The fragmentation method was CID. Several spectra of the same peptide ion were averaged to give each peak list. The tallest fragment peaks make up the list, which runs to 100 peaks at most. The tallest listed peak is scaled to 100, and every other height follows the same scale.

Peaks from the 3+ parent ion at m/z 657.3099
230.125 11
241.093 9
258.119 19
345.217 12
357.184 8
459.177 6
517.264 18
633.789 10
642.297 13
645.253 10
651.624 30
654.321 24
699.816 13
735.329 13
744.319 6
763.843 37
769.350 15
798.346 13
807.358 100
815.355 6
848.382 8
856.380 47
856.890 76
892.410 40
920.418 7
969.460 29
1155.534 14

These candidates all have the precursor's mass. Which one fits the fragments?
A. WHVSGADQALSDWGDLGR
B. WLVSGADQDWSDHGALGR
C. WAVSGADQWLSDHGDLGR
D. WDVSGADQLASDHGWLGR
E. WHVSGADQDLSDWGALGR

WAVSGADQWLSDHGDLGR, listed as C. Matched b and y ions per candidate: 3 for A, 2 for B, 17 for C, 2 for D and 2 for E.

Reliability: secure, 99%
Fragment assignments: y(3) = 345.217, y(5) = 517.264, y(6) = 654.321, y(7) = 769.350, y(8) = 856.380, y(9) = 969.460, y(10) = 1155.534, y(11)^2 = 642.297, y(12)^2 = 699.816, y(13)^2 = 735.329, y(14)^2 = 763.843, y(15)^2 = 807.358, y(16)^2 = 856.890, y(17)^2 = 892.410, b(2) = 258.119, b(3) = 357.184, b(8) = 815.355, y(11)-NH3^2 = 633.789, y(16)-NH3^2 = 848.382, a(2) = 230.125, p-NH3^3 = 651.624